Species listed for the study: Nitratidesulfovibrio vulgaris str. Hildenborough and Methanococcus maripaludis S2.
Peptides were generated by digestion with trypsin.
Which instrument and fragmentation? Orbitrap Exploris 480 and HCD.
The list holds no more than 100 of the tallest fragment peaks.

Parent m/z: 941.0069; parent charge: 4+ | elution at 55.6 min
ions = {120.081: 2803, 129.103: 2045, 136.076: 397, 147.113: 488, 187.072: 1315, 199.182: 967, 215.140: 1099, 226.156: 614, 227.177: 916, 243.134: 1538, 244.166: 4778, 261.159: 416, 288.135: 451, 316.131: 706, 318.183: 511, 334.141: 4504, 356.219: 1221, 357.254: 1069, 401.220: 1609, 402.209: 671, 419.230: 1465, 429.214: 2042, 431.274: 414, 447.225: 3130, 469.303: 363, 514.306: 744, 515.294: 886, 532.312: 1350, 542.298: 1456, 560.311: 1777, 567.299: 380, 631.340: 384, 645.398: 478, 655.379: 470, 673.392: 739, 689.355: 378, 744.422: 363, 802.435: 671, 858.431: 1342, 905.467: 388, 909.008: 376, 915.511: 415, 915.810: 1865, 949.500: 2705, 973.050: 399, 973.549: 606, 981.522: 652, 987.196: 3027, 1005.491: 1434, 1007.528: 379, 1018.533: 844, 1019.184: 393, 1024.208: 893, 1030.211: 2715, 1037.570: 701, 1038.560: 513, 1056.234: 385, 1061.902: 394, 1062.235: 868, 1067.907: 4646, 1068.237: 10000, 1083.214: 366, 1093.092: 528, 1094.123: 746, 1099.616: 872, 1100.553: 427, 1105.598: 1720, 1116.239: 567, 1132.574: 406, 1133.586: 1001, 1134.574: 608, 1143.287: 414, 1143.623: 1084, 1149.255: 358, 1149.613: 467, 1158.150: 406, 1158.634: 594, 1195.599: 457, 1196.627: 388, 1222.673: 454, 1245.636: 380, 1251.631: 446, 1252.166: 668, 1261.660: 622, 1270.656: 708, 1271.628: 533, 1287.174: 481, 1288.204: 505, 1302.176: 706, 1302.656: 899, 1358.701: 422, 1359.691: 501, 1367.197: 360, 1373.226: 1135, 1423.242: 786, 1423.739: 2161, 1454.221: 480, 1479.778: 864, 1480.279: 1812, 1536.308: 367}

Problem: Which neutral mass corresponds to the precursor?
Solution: 3759.998 Da, from (m/z − 1.00728) × 4.

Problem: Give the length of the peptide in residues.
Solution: 33 residues in total.

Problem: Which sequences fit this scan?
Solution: EGFLILELTGDEEQIEKSIEILKKFGEAEDIPK (99%)

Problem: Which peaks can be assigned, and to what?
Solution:
Imm-F 120.081
y1-H2O 129.103
y1 147.113
b2 187.072
internal LI-CO 199.182
internal LT 215.140
y2-H2O 226.156
internal LI 227.177
internal LE 243.134
y2 244.166
internal FL 261.159
b3-H2O 316.131
internal GFL 318.183
b3 334.141
internal ILE 356.219
y3 357.254
a4 419.230
b4-H2O 429.214
b4 447.225
internal LILE 469.303
a5 532.312
b5-H2O 542.298
b5 560.311
y10++ 567.299
y11++ 631.340
a6 645.398
b6-H2O 655.379
b6 673.392
y13++ 744.422
b7 802.435
y8 858.431
y16++ 909.008
b8 915.511
y24+++ 915.810
y25+++ 949.500
y17++ 973.050
y17++ isotope 973.549
y26+++ 987.196
y9 1005.491
y27+++ 1030.211
y18++ 1037.570
y28+++ 1067.907
y28+++ isotope 1068.237
y19++ 1094.123
y29+++ 1105.598
y10 1133.586
y30+++ 1143.287
y30+++ isotope 1143.623
y20++ 1158.150
y21++ 1222.673
y11 1261.660
y22++ 1287.174
y24++ 1373.226
y25++ 1423.739
y26++ 1480.279
b27-H2O++ 1536.308

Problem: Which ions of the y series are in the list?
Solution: y1, y2, y3, y8, y9, y10, y11, y13, y16, y17, y18, y19, y20, y21, y22, y24, y25, y26, y27, y28, y29 and y30.

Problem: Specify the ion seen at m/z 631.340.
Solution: The signal at m/z 631.340 is annotated y11++: the last 11 residues (KKFGEAEDIPK), charge 2+.

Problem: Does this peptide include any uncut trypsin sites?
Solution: Yes, 3: after K17, K23 and K24.